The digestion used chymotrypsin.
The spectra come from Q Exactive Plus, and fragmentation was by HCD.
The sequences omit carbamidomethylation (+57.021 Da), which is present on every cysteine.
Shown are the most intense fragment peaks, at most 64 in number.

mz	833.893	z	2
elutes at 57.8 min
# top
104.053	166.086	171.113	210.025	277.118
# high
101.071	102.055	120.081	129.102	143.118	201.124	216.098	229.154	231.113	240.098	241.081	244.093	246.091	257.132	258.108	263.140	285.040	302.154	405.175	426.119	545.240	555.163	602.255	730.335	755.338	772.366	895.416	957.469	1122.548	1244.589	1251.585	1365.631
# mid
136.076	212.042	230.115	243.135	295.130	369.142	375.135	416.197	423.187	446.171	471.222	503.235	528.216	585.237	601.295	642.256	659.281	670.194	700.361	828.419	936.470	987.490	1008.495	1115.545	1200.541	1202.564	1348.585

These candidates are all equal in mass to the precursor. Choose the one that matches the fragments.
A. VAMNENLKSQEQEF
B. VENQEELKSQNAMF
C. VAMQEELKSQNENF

VAMNENLKSQEQEF, labeled A.

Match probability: 0.99
Annotated peaks:
166.086 → y1
295.130 → y2
423.187 → y3
895.416 → y7
1008.495 → y8
1122.548 → y9
1251.585 → y10
1365.631 → y11
171.113 → b2
302.154 → b3
416.197 → b4
545.240 → b5
659.281 → b6
772.366 → b7
987.490 → b9
1115.545 → b10
1244.589 → b11
277.118 → y2-H2O
405.175 → y3-H2O
528.216 → b5-NH3
642.256 → b6-NH3
755.338 → b7-NH3
143.118 → a2
216.098 → SQ internal
230.115 → QE-CO internal
240.098 → QE-H2O internal
244.093 → NE internal
246.091 → MN internal
258.108 → QE internal
375.135 → MNE internal
446.171 → AMNE internal
471.222 → NENL internal
101.071 → imm. Q
102.055 → imm. E
104.053 → imm. M
120.081 → imm. F